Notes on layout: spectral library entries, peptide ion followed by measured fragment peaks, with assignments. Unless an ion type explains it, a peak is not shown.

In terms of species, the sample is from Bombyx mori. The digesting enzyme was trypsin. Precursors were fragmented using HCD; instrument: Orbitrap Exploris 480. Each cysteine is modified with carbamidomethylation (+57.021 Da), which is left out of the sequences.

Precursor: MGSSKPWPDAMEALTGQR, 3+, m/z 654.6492
158.093 = 7% "y1-NH3"
159.093 = 100% "immonium W"
175.120 = 33% "y1"
189.071 = 4% "b2"
360.200 = 10% "y3"
461.252 = 15% "y4"
574.333 = 14% "y5"
645.368 = 22% "y6"
774.415 = 25% "y7"
905.466 = 8% "y8"
976.498 = 5% "y9"
1057.484 = 8% "b10"
1188.571 = 8% "y11"
1471.732 = 7% "y13"
Probability correct: 99%